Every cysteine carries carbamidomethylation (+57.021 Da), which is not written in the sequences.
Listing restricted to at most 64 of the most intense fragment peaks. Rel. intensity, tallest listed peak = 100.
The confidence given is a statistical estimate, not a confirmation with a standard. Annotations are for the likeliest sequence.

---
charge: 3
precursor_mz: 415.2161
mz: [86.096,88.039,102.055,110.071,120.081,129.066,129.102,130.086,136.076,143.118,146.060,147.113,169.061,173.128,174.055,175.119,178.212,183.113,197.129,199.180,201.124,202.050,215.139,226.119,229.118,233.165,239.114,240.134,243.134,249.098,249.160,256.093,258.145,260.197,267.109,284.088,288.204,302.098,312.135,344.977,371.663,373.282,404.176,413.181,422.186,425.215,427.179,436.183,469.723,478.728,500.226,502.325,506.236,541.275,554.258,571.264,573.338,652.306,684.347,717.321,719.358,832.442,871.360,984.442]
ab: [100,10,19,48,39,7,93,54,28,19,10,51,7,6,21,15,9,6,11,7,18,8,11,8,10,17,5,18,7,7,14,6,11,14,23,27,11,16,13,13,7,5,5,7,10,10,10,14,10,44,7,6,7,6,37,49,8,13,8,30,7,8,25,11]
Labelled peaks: no ion series assigned
Call: not identified
Measured neutral mass: 1242.626 Da

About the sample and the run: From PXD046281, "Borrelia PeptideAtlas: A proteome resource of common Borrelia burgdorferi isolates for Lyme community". The material is from Borreliella burgdorferi. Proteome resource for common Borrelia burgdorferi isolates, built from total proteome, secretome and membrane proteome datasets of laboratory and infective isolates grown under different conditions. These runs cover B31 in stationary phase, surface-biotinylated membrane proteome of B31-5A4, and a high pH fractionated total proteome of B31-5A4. Sample conditions: run type: fraction series; strain: B31-5A4; extract: total proteome, high pH reversed-phase fractionation; fraction: fraction 11.